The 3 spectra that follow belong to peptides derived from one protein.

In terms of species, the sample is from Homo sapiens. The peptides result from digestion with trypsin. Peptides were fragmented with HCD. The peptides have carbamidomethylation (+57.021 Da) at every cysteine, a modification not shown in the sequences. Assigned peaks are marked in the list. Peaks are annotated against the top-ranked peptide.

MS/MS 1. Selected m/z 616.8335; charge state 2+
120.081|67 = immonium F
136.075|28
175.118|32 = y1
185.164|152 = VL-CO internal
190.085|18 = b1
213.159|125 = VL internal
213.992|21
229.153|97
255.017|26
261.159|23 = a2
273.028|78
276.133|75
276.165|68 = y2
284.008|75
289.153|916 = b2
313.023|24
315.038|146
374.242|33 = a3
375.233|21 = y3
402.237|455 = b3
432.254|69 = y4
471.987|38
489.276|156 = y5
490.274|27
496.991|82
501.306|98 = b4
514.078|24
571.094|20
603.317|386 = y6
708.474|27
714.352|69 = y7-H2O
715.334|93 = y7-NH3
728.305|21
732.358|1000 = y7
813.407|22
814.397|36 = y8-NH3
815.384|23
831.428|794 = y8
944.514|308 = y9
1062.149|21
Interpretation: [+42.0106]-FVLVENGGVTR (high, 99%)

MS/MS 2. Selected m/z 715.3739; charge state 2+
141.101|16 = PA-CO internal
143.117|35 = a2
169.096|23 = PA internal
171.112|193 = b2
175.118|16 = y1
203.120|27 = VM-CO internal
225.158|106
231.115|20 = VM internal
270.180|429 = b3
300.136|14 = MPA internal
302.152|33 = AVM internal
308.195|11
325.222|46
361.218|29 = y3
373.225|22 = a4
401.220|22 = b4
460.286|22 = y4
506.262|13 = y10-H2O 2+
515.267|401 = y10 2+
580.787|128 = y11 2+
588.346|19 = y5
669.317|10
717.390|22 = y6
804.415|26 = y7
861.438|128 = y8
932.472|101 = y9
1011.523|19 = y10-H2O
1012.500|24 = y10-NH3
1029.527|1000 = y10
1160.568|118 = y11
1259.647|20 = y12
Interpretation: VAVMPAGSQ[+0.9840]QVSVR (fairly high, 95%)

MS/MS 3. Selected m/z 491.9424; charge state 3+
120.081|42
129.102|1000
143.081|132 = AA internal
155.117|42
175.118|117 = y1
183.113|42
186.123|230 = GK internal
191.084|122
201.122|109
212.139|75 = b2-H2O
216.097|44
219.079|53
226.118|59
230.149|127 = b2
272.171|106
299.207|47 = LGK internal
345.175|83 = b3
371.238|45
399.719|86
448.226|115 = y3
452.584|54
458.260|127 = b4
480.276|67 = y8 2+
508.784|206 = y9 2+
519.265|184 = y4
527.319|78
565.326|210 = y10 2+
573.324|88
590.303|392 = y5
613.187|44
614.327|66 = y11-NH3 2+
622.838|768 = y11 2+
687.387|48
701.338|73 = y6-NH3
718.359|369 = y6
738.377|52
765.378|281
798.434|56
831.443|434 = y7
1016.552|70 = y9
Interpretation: TKDLGKLQAASWR (high, 99%)

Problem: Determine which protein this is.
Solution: Starch-binding domain-containing protein 1 (STBD1, O95210).

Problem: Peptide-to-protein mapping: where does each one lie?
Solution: TKDLGKLQAASWR (87-99), VAVMPAGSQQVSVR (254-267), FVLVENGGVTR (323-333).

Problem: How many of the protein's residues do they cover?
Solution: 38 of 358 residues; coverage 11%.